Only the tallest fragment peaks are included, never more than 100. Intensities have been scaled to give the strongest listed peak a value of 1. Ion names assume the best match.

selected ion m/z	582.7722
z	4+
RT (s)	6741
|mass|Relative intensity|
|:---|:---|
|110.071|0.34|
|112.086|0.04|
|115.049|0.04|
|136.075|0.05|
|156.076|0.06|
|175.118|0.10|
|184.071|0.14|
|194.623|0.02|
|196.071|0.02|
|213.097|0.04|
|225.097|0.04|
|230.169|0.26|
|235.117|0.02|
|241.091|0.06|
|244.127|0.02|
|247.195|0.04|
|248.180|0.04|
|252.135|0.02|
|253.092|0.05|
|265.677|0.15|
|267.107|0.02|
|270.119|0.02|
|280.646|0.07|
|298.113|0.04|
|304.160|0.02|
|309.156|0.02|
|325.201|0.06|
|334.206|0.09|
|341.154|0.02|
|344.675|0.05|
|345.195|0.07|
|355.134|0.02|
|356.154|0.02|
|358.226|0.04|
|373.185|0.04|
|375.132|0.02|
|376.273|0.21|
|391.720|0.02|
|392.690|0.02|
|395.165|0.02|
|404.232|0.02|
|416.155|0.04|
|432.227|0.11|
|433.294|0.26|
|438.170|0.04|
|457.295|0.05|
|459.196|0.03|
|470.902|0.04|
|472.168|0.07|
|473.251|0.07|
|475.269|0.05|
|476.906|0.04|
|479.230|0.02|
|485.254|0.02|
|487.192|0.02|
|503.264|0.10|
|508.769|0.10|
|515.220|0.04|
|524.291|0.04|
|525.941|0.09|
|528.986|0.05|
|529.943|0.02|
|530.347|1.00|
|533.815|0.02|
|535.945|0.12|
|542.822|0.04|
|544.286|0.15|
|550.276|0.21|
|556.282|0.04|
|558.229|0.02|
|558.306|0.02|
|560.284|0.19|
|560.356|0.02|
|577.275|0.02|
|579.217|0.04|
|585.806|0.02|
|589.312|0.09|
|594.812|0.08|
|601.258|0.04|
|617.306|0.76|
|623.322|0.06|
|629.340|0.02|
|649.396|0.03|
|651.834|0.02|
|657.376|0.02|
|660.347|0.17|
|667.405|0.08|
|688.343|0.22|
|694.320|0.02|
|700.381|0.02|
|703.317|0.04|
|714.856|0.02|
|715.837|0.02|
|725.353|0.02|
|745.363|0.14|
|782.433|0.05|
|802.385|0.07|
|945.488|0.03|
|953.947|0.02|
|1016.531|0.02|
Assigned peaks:
mz,ion
376.27,y1
433.29,y2
530.35,y3
265.68,y3²⁺
667.41,y4
334.21,y4²⁺
782.43,y5
391.72,y5²⁺
945.49,y6
473.25,y6²⁺
1016.53,y7
508.77,y7²⁺
544.29,y8²⁺
594.81,y9²⁺
623.32,y10²⁺
651.83,y11²⁺
345.20,b1
432.23,b2
503.26,b3
560.28,b4
617.31,b5
688.34,b6
745.36,b7
802.39,b8
649.40,y4-H2O
585.81,y9-H2O²⁺
714.86,y13-H3PO4²⁺
485.25,b3-H2O
404.23,a2
475.27,a3
589.31,a5
660.35,a6
115.05,int. GG
225.10,int. DH-CO
235.12,int. HP
244.13,int. TAA
253.09,int. DH
416.16,int. YDH
487.19,int. AYDH
110.07,immonium H
136.08,immonium Y
230.17,tag ion
Peptide candidates:
* [+229.1629]-DSAGGAGGGS[+79.9663]GGTAAYDHPGK[+229.1629] (prob. 0.98)
Modified residues: a TMT 6/10/11-plex tag on the N-terminus, phosphorylation on S10 and a TMT 6/10/11-plex tag on K21; Molecular formula: C88[13C]8H149N26[15N]2O37P; Matched intensity: 69%; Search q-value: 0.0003; Taxon: Chlamydomonas reinhardtii; Stretches of unproven order: G9-S10

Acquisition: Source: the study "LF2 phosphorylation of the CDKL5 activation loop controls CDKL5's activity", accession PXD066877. The specimen is from Chlamydomonas reinhardtii. Conditions of this sample: method: TMT 6-plex, Q Exactive Plus. The digest was prepared with trypsin. The spectra were recorded with HCD fragmentation.